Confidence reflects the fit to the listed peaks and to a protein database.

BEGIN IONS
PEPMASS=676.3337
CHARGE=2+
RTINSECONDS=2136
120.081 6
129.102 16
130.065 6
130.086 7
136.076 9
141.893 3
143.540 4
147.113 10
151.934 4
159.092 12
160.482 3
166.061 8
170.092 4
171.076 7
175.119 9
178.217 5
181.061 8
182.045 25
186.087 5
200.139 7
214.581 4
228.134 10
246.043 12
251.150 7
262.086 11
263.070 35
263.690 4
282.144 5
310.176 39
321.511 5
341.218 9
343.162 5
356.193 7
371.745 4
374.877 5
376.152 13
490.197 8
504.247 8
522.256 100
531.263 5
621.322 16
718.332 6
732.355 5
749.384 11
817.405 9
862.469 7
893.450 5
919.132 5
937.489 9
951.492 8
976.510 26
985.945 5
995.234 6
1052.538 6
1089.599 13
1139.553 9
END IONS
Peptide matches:
1. N[+0.9840]M[+15.9949]INLQVPDYK	secure
Modifications: deamidation on N1 and oxidation on M2
Elemental formula: C59H94N14O20S
Explained intensity: 61%
Backbone bonds with an ion: 8 of 10
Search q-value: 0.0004
Organism: Flavobacterium johnsoniae
Measured neutral mass: 1350.653 Da
Order not shown by the fragments: N1-M2, P8-D9
Fragment annotation: 522.256 = y4; 310.176 = y2; 263.070 = b2; 976.510 = y8; 621.322 = y5; 129.102 = y1-H2O; 1089.599 = y9; 376.152 = b3; 246.043 = b2-NH3; 749.384 = y6; 228.134 = IN internal; 147.113 = y1; 341.218 = INL internal; 136.076 = imm(Y); 490.197 = b4; 504.247 = y4-H2O; 862.469 = y7; 130.086 = y1-NH3; 200.139 = IN-CO internal; 356.193 = NLQ internal; 732.355 = y6-NH3

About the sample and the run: Sample origin: Flavobacterium johnsoniae UW101. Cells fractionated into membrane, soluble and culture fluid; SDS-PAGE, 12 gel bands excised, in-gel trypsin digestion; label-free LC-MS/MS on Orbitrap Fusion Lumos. Recorded for this sample: strain: UW101; extract: SDS-PAGE gel bands, trypsin digest. Proteins were subjected to digestion with trypsin. Data acquired on Orbitrap Fusion Lumos.